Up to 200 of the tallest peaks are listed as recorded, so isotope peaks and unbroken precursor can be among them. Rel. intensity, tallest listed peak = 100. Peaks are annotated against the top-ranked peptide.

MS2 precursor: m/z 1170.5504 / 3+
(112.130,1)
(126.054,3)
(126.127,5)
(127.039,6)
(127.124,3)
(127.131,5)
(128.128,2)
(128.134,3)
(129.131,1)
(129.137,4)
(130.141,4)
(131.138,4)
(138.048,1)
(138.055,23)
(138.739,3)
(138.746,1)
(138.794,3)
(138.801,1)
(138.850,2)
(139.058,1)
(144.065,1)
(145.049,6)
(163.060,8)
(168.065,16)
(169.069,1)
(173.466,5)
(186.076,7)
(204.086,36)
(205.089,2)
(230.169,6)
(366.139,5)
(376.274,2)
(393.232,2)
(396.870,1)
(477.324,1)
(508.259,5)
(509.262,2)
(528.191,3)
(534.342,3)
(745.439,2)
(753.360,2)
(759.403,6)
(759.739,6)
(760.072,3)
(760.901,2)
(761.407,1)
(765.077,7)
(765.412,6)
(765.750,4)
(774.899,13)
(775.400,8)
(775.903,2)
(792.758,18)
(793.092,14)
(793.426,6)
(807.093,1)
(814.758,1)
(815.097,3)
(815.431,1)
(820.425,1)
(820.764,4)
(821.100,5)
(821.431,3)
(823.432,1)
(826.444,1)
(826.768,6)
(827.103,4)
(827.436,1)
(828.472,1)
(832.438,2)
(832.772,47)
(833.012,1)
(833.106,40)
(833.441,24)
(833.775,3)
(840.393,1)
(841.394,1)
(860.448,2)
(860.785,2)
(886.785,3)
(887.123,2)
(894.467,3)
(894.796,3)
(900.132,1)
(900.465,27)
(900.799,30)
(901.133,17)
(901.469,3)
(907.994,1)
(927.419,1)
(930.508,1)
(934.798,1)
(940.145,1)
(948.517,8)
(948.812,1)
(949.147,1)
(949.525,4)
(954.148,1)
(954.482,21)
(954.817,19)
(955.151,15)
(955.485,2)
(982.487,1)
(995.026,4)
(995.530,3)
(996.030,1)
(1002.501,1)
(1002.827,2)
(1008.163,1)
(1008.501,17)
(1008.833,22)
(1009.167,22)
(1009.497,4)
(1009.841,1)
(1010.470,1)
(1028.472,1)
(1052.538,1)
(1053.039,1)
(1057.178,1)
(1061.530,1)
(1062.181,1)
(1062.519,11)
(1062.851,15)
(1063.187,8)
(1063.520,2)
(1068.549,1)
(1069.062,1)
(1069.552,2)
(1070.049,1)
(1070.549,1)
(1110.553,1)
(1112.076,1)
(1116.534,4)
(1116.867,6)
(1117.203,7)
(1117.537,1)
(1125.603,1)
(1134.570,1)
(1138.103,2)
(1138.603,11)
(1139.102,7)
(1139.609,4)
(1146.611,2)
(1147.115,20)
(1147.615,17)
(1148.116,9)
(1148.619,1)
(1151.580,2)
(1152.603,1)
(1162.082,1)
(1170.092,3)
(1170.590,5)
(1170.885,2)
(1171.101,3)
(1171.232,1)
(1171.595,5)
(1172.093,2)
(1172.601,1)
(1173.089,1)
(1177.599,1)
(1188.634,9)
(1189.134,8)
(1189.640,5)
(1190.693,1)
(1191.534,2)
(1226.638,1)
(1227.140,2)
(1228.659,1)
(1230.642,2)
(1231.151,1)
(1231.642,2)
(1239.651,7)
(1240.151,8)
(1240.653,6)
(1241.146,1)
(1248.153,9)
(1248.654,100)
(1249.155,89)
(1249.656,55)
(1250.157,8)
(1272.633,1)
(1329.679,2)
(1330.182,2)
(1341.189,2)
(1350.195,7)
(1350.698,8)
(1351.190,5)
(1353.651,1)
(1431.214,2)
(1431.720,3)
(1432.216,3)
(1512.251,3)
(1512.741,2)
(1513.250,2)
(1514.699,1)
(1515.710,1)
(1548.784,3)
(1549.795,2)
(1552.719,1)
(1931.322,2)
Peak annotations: {"376.274": "y1 +K(tmt)", "534.342": "y3 +GT", "745.439": "y5 +PN", "393.232": "b1 +(tmt)-Y", "508.259": "b2 +D", "753.360": "b5 +SSA", "840.393": "b6 +S", "927.419": "b7 +S", "1191.534": "b9 +TY", "1548.784": "b10 +K(tmt)", "774.899": "b10²⁺", "138.055": "ox HexNAc fragment", "144.065": "ox HexNAc fragment", "168.065": "ox HexNAc-2H2O", "186.076": "ox HexNAc-H2O", "204.086": "ox HexNAc", "366.139": "ox HexHexNAc", "528.191": "ox Hex2HexNAc", "765.077": "Y0³⁺", "832.772": "Y1³⁺", "900.465": "Y2³⁺", "954.482": "Y3³⁺", "1008.501": "Y4³⁺", "1062.519": "Y5³⁺", "1147.115": "Y0²⁺", "1248.654": "Y1²⁺", "1350.195": "Y2²⁺", "1431.214": "Y3²⁺", "1512.251": "Y4²⁺", "230.169": "tag ion", "126.127": "reporter ion", "127.124": "reporter ion", "127.131": "reporter ion", "128.128": "reporter ion", "128.134": "reporter ion", "129.131": "reporter ion", "129.137": "reporter ion", "130.141": "reporter ion", "131.138": "reporter ion", "169.069": "ox HexNAc-2H2O 13C", "205.089": "ox HexNAc 13C", "509.262": "b2 13C", "765.412": "Y0³⁺ 13C", "765.750": "Y0³⁺ 13C2", "775.400": "b10²⁺ 13C", "775.903": "b10²⁺ 13C2", "833.106": "Y1³⁺ 13C", "833.441": "Y1³⁺ 13C2", "833.775": "Y1³⁺ 13C3", "841.394": "b6 13C", "900.799": "Y2³⁺ 13C", "901.133": "Y2³⁺ 13C2", "901.469": "Y2³⁺ 13C3", "954.817": "Y3³⁺ 13C", "955.151": "Y3³⁺ 13C2", "955.485": "Y3³⁺ 13C3", "1008.833": "Y4³⁺ 13C", "1009.167": "Y4³⁺ 13C2", "1009.497": "Y4³⁺ 13C3", "1062.851": "Y5³⁺ 13C", "1063.187": "Y5³⁺ 13C2", "1063.520": "Y5³⁺ 13C3", "1147.615": "Y0²⁺ 13C", "1148.116": "Y0²⁺ 13C2", "1148.619": "Y0²⁺ 13C3", "1249.155": "Y1²⁺ 13C", "1249.656": "Y1²⁺ 13C2", "1250.157": "Y1²⁺ 13C3", "1350.698": "Y2²⁺ 13C", "1351.190": "Y2²⁺ 13C2", "1431.720": "Y3²⁺ 13C", "1432.216": "Y3²⁺ 13C2", "1512.741": "Y4²⁺ 13C", "1513.250": "Y4²⁺ 13C2", "1549.795": "b10 13C"}
Potential peptides: {"(tmt)-YDSSASSTYK(tmt)PN(HexNAc2Hex5)GTK(tmt)": "90%"}
Modified residues: a TMT 6/10/11-plex tag on the N-terminus, a TMT 6/10/11-plex tag on K10, an N-glycan of composition HexNAc2Hex5 on N12 and a TMT 6/10/11-plex tag on K15 | Theoretical neutral mass: 3508.6435 Da | Mass error: -4.0 ppm | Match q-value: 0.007 | Species: Chaetomium thermophilum | Stretches of unproven order: S3-A5, T8-Y9, P11-N12, G13-T14

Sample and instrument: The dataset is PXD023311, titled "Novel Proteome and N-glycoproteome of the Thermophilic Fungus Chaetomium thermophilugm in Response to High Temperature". Origin (species): Thermochaetoides thermophila. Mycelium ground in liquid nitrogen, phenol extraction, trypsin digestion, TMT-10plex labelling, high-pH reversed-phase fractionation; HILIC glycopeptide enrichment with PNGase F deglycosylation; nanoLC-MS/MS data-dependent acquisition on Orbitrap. Experimental condition: strain: CGMCC 3.17990; material: mycelium; medium: CCM medium; time: 3 days growth; temperature: 30, 50 and 55 °C mixed in one TMT set; fraction: 9. Peptides were generated by digestion with trypsin. Fragmentation: HCD; instrument: Q Exactive Plus.